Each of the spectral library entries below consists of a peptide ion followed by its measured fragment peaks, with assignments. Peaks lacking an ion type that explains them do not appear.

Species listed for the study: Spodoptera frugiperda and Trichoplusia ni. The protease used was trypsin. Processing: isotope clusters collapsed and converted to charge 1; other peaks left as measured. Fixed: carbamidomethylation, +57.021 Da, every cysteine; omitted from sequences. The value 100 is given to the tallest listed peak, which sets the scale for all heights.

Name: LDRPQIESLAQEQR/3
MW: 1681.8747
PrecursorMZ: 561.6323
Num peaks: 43
112.087 4 immonium R-NH3
157.134 5 int(LA-CO)
158.092 8 y1-NH3
175.119 29 y1
185.128 3 int(LA)
200.103 7 int(AQ)
201.123 11 a2
226.119 12 int(PQ)
229.118 4 b2
240.098 5 int(QE-H2O)
243.132 4 int(IE)
258.109 4 int(QE)
286.151 11 y2-NH3
303.177 44 y2
382.218 4 int(RPQ)
385.219 14 b3
414.209 4 y3-H2O
432.220 23 y3
497.247 5 int(DRPQ)
542.266 16 y4-H2O
543.252 17 y4-NH3
582.336 28 a5
593.306 3 b5-NH3
610.330 83 b5
614.290 8 y5-NH3
631.315 100 y5
695.421 40 a6
723.414 31 b6
744.400 20 y6
814.408 4 y7-NH3
824.462 10 a7
831.431 52 y7
852.457 29 b7
911.495 12 a8
921.477 39 b8-H2O
939.489 42 b8
942.462 7 y8-H2O
960.474 16 y8
1024.580 13 a9
1052.576 6 b9
1454.767 6 y12
1551.785 4 y13-H2O
1569.796 7 y13
Est. probability: 99%

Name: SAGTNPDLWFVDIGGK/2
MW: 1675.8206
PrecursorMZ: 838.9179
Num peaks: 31
120.081 34 immonium F
129.102 27 y1-H2O
130.086 12 y1-NH3
131.081 30 a2
141.066 12 b2-H2O
147.113 19 y1
159.076 51 b2
159.092 100 immonium W
198.087 10 b3-H2O
204.134 15 y2
212.103 10 int(NP)
213.087 24 int(PD)
216.098 29 b3
228.134 10 int(IGG)
255.109 16 int(GTN-H2O)
261.155 49 y3
273.118 17 int(GTN)
299.135 17 b4-H2O
317.146 10 b4
326.173 25 int(PDL)
362.170 9 int(FVD)
374.240 43 y4
413.176 11 b5-H2O
489.268 33 y5
512.250 16 int(PDLW)
548.251 17 int(WFVD)
588.338 27 y6
659.320 19 int(PDLWF)
921.481 37 y8
1034.567 14 y9
1246.644 54 y11
Est. probability: 99%

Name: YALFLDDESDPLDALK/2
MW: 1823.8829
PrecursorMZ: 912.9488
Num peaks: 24
120.081 46 immonium F
129.102 21 y1-H2O
130.086 6 y1-NH3
136.076 43 immonium Y
147.113 17 y1
201.124 5 int(LD-CO)
207.113 36 a2
229.118 4 int(LD)
233.165 30 int(LF-CO)
235.108 100 b2
245.076 4 int(DE)
260.196 6 y2
261.160 20 int(LF)
326.170 22 int(DPL)
331.235 17 y3
332.198 6 int(ALF)
348.191 46 b3
397.208 15 int(PLDA)
441.197 4 int(DPLD)
446.261 13 y4
656.397 74 y6
858.453 5 y8
1102.521 5 y10
1217.552 38 y11
Est. probability: 99%